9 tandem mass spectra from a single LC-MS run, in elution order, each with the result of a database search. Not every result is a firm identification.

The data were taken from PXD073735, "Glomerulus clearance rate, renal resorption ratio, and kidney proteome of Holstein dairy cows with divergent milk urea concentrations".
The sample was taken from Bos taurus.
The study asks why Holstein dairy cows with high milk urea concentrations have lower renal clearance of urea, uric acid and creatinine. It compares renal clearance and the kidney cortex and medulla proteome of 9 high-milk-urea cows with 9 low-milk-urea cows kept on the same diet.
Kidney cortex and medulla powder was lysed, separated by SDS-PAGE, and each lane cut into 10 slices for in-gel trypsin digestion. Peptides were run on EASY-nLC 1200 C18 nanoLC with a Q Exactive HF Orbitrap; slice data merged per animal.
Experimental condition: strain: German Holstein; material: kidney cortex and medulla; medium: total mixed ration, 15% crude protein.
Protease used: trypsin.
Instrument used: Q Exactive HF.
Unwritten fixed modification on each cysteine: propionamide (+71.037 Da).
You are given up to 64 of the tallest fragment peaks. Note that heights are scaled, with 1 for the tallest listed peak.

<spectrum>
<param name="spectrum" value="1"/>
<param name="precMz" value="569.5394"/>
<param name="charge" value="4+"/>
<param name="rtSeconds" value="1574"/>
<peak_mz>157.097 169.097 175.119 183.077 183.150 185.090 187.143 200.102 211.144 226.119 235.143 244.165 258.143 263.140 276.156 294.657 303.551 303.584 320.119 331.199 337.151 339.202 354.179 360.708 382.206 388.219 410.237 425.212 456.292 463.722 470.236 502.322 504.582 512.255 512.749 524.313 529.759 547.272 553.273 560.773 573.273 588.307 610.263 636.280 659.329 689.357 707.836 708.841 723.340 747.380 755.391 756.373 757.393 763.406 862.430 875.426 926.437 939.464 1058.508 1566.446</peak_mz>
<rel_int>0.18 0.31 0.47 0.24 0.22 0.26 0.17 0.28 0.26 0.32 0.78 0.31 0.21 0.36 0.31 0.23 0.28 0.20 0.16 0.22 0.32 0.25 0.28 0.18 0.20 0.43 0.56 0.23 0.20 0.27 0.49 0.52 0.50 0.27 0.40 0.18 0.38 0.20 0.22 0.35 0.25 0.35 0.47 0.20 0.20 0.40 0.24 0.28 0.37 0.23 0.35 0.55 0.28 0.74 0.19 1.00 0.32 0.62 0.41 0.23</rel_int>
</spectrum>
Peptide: APLQPQQPPATSPGSGDEKPSGK selected as M+1 - 0.90
Molecular formula: C97H156N28O35
Calculated mass: 2273.1288 Da
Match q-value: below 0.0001
Observed mass: 2274.128 Da (M+1 peak)
Fragment annotation: y4 388.22; y11 1058.51; y11++ 529.76; y12++ 573.27; y14++ 659.33; y15++ 707.84; y16++ 756.37; y16+++ 504.58; y17+++ 547.27; b2 169.10; b4 410.24; b7 763.41; y18-H2O++ 875.43; PLQ internal 339.20; QPQ internal 354.18

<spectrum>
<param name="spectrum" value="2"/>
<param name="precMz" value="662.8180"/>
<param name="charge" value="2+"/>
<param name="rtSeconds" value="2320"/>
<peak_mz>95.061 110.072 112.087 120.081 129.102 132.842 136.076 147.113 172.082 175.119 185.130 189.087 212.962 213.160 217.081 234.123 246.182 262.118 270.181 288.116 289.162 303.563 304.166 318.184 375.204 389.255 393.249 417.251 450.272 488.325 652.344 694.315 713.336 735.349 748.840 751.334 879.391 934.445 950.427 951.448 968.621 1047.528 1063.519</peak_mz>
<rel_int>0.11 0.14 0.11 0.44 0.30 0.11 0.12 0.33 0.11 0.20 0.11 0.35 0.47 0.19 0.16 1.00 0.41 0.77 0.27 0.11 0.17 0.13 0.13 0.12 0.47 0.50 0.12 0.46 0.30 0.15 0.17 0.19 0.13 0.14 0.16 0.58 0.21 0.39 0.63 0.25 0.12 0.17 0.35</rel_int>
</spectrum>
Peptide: NFIAQGP[+15.9949]YENR - 0.70
Observed mass: 1323.621 Da
Fragment annotation: y1 175.12; y2 289.16; y5 694.32; y6 751.33; y7 879.39; y8 950.43; y9 1063.52; b2 262.12; b3 375.20; a2 234.12; IA internal 185.13; imm. R-NH3 112.09; imm. F 120.08; imm. Y 136.08

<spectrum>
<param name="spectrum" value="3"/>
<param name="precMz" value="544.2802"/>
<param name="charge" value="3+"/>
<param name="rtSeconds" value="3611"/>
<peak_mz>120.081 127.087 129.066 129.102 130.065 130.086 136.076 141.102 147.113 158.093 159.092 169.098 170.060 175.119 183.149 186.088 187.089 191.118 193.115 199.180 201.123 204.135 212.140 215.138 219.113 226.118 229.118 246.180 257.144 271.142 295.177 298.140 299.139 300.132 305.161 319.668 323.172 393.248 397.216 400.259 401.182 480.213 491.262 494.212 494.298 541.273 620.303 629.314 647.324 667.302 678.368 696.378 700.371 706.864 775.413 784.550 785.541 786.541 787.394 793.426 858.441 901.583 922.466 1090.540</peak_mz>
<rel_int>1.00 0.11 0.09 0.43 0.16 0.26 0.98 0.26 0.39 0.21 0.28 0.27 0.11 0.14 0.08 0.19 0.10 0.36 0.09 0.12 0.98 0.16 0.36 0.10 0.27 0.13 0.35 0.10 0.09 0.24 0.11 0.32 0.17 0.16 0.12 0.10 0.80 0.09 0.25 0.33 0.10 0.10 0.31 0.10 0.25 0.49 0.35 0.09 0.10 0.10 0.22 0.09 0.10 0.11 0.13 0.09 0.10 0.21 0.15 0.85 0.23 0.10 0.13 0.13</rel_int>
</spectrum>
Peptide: FAPPQPAEPW[+15.9949]TFVK - 0.75
Observed mass: 1629.819 Da
Fragment annotation: y1 147.11; y2 246.18; y3 393.25; y4 494.30; y5 696.38; y6 793.43; y6++ 397.22; y7 922.47; y12++ 706.86; b2 219.11; b5 541.27; y1-H2O 129.10; y1-NH3 130.09; y5-H2O 678.37; y6-H2O 775.41; a2 191.12; PAE internal 298.14; PPQ internal 323.17; PW[+15.9949]T internal 401.18; PPQPA internal 491.26; PPQPAE internal 620.30; PW[+15.9949]TFV internal 647.32; imm. F 120.08; imm. W 159.09

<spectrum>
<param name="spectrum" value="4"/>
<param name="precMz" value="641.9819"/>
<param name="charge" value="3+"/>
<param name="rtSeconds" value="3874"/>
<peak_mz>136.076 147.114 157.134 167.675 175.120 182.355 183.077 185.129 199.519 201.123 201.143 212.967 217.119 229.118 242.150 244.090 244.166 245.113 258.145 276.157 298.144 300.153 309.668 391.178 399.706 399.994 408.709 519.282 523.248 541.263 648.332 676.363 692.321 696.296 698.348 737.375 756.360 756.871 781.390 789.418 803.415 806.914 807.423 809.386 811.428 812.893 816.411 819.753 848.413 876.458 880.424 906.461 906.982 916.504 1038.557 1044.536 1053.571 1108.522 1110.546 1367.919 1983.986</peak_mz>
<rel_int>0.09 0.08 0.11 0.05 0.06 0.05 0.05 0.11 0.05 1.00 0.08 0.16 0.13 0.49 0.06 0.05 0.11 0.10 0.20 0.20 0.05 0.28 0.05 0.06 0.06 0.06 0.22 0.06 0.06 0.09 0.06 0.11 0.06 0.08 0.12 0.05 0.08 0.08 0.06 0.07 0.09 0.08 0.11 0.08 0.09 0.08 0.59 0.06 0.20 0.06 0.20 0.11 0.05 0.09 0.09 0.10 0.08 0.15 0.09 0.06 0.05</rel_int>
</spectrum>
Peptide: unassigned
Observed mass: 1922.924 Da

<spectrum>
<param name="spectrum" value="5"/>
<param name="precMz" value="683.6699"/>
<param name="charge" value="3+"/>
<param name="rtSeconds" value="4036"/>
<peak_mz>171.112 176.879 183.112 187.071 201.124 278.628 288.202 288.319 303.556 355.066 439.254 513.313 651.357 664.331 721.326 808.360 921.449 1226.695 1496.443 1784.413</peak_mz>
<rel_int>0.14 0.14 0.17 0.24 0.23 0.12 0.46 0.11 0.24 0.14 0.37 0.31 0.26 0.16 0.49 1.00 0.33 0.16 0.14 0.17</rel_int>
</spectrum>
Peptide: GELGAEEQLSLISGCSDLR selected as M+1 - 0.90
Molecular formula: C84H142N24O33S
Calculated mass: 2046.9892 Da
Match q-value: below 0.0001
Observed mass: 2047.988 Da (M+1 peak)
Fragment annotation: y2 288.20; y6 721.33; y7 808.36; y8 921.45; y18+++ 664.33; b2 187.07; LG internal 171.11; LS-H2O internal 183.11; LS internal 201.12

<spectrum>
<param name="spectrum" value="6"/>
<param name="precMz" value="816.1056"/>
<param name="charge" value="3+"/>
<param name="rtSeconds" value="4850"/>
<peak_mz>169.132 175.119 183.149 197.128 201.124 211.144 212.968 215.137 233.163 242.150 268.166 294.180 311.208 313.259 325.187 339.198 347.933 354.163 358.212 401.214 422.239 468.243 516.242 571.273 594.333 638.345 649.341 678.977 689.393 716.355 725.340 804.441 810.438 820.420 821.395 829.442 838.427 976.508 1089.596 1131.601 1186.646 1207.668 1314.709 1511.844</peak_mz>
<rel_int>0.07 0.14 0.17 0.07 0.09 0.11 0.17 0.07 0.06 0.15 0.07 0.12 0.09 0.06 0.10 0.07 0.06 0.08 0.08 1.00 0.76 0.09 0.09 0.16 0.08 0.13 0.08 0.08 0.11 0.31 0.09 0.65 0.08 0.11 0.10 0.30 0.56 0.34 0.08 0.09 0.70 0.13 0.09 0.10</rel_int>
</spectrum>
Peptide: QLEAEPGLPPVQPLFITVDPER selected as M+1 - 0.99
Molecular formula: C112H177N27O34
Calculated mass: 2444.2951 Da
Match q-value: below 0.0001
Observed mass: 2445.295 Da (M+1 peak)
Fragment annotation: y1 175.12; y3 401.21; y4 516.24; y6 716.36; y7 829.44; y8 976.51; y9 1089.60; y10 1186.65; y11 1314.71; y14++ 804.44; b2 242.15; b5 571.27; b7 725.34; b8 838.43; b11 1131.60; y11-NH3++ 649.34; b3-NH3 354.16; b8-H2O 820.42; b8-NH3 821.40; a8 810.44; PV-CO internal 169.13; LP-CO internal 183.15; PV internal 197.13; TV internal 201.12; LP internal 211.14; IT internal 215.14; PGL internal 268.17; PPV internal 294.18; PVQ internal 325.19; PLF internal 358.21; PPVQ internal 422.24

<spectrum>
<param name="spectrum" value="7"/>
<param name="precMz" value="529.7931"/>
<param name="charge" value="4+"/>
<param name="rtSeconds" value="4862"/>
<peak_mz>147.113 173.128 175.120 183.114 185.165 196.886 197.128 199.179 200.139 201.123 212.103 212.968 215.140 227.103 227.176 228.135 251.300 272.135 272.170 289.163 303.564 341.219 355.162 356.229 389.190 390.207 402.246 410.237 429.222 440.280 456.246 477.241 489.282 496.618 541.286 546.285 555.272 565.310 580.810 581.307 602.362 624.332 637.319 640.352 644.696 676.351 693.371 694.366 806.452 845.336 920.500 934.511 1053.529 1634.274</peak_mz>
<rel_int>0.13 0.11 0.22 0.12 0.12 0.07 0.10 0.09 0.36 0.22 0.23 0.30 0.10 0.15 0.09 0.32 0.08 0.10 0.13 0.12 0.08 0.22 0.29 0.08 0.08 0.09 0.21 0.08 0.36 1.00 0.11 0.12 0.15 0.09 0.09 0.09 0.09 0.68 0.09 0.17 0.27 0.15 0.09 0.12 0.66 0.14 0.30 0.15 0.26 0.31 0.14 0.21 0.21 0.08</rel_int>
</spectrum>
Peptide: NLIDVSLLSPEQLQYLNR selected as M+1 - 0.99
Molecular formula: C94H155N25O30
Calculated mass: 2114.1372 Da
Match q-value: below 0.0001
Observed mass: 2115.143 Da (M+1 peak)
Fragment annotation: y1 175.12; y2 289.16; y3 402.25; y4 565.31; y5 693.37; y6 806.45; y7 934.51; y9++ 580.81; b2 228.14; b3 341.22; b4 456.25; y2-NH3 272.14; a2 200.14; PEQ internal 355.16; y9++ isotope 581.31

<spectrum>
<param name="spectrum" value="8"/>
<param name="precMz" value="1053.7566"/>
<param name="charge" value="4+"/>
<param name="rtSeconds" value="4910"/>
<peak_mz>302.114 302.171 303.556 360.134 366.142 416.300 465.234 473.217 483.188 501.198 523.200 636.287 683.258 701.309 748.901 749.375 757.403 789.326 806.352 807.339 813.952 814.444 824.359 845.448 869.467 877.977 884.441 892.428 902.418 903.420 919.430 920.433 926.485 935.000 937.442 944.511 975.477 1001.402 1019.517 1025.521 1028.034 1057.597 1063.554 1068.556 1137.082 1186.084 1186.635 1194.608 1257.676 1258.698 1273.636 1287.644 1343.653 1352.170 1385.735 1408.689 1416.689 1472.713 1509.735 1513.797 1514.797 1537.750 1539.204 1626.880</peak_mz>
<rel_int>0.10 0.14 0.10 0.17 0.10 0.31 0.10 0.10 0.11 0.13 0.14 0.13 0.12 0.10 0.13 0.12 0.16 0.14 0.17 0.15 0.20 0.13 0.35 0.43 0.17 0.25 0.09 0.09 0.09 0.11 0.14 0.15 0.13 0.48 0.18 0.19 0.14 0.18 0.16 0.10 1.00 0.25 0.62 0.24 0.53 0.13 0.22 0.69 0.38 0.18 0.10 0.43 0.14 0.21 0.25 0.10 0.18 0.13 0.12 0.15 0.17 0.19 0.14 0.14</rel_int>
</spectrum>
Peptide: STIYCNAIAQGGQEEWDFAWNQLQQAELVNEADKLR selected as M+2 - 0.98
Molecular formula: C184H277N51O61S
Calculated mass: 4208.9862 Da
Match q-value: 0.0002
Observed mass: 4210.997 Da (M+2 peak)
Fragment annotation: y3 416.30; y7 845.45; y8 944.51; y9 1057.60; y10 1186.64; y11 1257.68; y12 1385.74; y13 1513.80; y13++ 757.40; y14 1626.88; y14++ 813.95; y15++ 877.98; y16++ 935.00; y17++ 1028.03; y18++ 1063.55; y19++ 1137.08; y20++ 1194.61; y21++ 1287.64; y22++ 1352.17; y23++ 1416.69; y26++ 1537.75; b3 302.17; b4 465.23; b7 824.36; b8 937.44; y13-NH3++ 748.90; y15-NH3++ 869.47; y16-NH3++ 926.49; y17-NH3++ 1019.52; y20-NH3++ 1186.08; y22-NH3++ 1343.65; b7-H2O 806.35; b7-NH3 807.34; b8-H2O 919.43; b8-NH3 920.43; WD internal 302.11; CNA internal 360.13; CNAI internal 473.22; YCNA internal 523.20; y13 isotope 1514.80

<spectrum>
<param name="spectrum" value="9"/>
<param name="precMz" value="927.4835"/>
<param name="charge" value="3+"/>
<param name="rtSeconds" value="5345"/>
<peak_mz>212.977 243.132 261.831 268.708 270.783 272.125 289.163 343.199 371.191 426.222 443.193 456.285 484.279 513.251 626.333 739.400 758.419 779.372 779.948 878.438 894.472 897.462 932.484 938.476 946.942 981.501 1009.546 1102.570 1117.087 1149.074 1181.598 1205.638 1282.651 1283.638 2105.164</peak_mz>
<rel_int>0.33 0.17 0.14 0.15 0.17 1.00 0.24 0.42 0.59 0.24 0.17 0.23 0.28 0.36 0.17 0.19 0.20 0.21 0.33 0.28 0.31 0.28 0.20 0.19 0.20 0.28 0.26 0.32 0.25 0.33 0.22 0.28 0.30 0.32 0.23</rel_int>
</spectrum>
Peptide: GVDVIIEM[+15.9949]LANVNLSNDLNLLSHGGR selected as M+1 - 0.20 or GVDVIIEM[+15.9949]LANVNLSN[+0.9840]DLNLLSHGGR - 0.15 or GVDVIIEM[+15.9949]LAN[+0.9840]VNLSNDLNLLSHGGR - 0.15 or GVDVIIEM[+15.9949]LANVN[+0.9840]LSNDLNLLSHGGR - 0.15
Observed mass: 2779.429 Da (M+1 peak)
Fragment annotation under the best match: y3 289.16; y4 426.22; y5 513.25; y6 626.33; y12 1282.65; y17++ 897.46; b3 272.13; b4 371.19; b5 484.28; a4 343.20; a5 456.29